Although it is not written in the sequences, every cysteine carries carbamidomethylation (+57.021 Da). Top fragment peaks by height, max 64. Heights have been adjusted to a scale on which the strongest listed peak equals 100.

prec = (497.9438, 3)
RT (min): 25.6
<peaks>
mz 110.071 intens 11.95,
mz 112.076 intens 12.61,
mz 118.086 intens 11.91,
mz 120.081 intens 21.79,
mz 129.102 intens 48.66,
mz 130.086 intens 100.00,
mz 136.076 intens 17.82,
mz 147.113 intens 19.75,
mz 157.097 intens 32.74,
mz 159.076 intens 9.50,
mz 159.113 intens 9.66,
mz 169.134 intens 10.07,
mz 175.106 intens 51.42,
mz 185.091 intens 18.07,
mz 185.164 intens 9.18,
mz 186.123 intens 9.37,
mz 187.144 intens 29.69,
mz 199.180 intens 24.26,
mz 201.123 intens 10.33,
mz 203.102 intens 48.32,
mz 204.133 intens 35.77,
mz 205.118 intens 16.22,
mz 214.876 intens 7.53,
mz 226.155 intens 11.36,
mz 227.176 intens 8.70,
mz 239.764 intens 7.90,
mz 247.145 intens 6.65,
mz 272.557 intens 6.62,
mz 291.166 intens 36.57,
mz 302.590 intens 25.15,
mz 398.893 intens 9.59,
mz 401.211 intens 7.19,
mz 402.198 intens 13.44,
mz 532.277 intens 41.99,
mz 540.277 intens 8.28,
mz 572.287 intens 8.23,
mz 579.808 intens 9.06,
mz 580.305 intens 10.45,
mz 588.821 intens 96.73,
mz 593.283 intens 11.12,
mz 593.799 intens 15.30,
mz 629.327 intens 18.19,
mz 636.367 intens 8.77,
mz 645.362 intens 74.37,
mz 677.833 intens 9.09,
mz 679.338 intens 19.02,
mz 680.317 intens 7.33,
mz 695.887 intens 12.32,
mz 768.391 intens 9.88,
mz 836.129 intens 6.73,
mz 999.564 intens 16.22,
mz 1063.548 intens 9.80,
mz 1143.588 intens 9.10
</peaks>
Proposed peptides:
- TTIIVREPYQSGK	0.99
Formula: C66H110N18O21 | From protein: Fatty acid synthase subunit beta (ASPBRDRAFT_194025, A0A1L9UV02) | Position in protein: 1214-1226 | Precursor neutral mass: 1490.810 Da | Stretches of unproven order: V5-E7, P8-Q10
Identified fragments:
| m/z | ion |
|---|---|
| 130.086 | y1-NH3 |
| 588.821 | y10²⁺ |
| 645.362 | y11²⁺ |
| 175.106 | a2 |
| 129.102 | y1-H2O |
| 203.102 | b2 |
| 532.277 | y9²⁺ |
| 291.166 | y3 |
| 204.133 | y2 |
| 199.180 | int(II-CO) |
| 147.113 | y1 |
| 679.338 | y6 |
| 185.091 | b2-H2O |
| 136.076 | imm Y |
| 402.198 | y4-NH3 |
| 695.887 | y12²⁺ |
| 580.305 | y10-NH3²⁺ |
| 1063.548 | y9 |
| 186.123 | y2-H2O |
| 227.176 | int(II) |
| 401.211 | y4-H2O |

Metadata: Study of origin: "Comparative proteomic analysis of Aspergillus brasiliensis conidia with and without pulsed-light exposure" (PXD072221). Sampled organism(s): Aspergillus brasiliensis CBS 101740. Digestion: trypsin. Instrument used: Q Exactive HF.